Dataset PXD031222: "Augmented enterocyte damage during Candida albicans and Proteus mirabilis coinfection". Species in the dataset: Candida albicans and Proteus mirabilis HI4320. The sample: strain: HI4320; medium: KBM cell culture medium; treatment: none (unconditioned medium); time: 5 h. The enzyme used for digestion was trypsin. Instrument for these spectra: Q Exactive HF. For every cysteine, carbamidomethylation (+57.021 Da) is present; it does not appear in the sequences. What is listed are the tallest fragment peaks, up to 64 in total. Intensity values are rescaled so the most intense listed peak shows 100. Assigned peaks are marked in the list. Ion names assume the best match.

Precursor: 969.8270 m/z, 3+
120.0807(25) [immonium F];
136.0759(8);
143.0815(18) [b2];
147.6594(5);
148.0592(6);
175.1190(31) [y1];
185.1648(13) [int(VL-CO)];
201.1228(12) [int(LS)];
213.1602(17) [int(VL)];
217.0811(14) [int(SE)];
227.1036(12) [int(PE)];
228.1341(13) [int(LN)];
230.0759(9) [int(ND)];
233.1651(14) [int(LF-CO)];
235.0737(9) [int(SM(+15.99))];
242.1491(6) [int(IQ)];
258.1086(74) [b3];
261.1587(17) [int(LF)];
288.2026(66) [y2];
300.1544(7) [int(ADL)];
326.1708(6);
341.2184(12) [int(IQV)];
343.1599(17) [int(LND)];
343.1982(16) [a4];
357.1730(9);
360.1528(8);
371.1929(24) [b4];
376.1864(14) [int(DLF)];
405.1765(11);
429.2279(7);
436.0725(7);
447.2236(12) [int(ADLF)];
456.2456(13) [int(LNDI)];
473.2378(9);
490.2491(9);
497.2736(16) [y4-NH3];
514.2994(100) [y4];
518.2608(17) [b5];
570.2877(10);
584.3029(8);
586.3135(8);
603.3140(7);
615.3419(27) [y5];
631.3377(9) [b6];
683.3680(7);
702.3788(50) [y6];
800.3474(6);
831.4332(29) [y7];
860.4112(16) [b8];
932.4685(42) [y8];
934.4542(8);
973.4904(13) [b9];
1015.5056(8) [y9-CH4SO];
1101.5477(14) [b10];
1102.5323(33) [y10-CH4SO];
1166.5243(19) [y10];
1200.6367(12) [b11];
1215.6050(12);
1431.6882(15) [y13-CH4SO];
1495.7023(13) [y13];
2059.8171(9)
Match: AADLFLNDIQVLVSELSM(+15.99)TESTPELR, 0.99
Chemical formula: C126H207N31O45S
Monoisotopic mass: 2906.4583 Da
Mass error: +0.3 ppm
Protein's organism: Proteus mirabilis
Order taken from the database: N7-D8, L12-V13, S14-L16, S17-M18, P23-E24